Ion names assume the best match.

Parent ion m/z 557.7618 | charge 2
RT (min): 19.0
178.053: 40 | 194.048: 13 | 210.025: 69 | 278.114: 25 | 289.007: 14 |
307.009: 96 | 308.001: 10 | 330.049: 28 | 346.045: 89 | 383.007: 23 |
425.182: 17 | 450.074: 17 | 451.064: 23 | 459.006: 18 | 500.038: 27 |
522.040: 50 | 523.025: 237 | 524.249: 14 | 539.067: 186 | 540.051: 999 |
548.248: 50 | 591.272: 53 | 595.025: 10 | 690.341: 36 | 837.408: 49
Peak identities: 591.272 -> y5 | 690.341 -> y6 +V | 837.408 -> y7 +F | 278.114 -> b2 +YN | 425.182 -> b3 +F | 524.249 -> b4 +V
Putative peptide: YNFVTNNDK - 90%
PTMs: none
Molecular formula: C49H71N13O17
Error: -0.0 ppm
Cleavages seen: 3 of 8
Precursor neutral mass: 1113.509 Da

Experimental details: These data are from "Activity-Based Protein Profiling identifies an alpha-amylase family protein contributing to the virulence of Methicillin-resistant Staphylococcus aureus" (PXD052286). Derived from Staphylococcus aureus. Live cells labelled with biotinylated probes (2 µM) or DMSO, lysed in RIPA, streptavidin enrichment, on-bead trypsin digestion, C18 cleanup; nanoLC C18 60 min gradient, Orbitrap Exploris 480 DDA Top20; Proteome Discoverer 2.5. The sample: strain: USA300 JE2; material: cells; medium: tryptic soy agar with 100 mM MgCl2; time: 24 h growth; extract: streptavidin enrichment of probe-labelled proteins. Proteins were cut into peptides with trypsin. The fragments were produced by CID.